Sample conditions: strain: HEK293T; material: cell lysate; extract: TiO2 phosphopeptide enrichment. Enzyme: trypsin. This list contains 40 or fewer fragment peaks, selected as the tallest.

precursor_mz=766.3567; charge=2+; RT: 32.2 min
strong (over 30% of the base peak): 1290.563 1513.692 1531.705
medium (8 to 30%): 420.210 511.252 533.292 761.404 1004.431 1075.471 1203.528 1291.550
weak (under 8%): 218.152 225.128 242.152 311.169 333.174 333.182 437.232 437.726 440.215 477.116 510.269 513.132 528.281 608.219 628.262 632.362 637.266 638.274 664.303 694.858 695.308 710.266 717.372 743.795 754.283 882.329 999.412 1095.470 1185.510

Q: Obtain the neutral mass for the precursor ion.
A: Result 1530.699 Da; calc: (m/z − 1.00728) × 2.

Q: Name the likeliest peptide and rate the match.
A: QISQAY(+79.97)EVLSDAK, high

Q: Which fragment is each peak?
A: 218.152 (y2); 242.152 (b2); 311.169 (b3-18); 333.174 (y3); 420.210 (y4); 440.215 (b4-17); 510.269 (b5-18); 511.252 (b5-17); 528.281 (b5); 533.292 (y5); 632.362 (y6); 637.266 (y11-17(2+)); 717.372 (prec-98(2+)); 754.283 (b6-17); 761.404 (y7); 882.329 (b7-18); 999.412 (b8); 1004.431 (y8); 1075.471 (y9); 1095.470 (b9-17); 1185.510 (y10-18); 1203.528 (y10); 1290.563 (y11); 1531.705 (prec)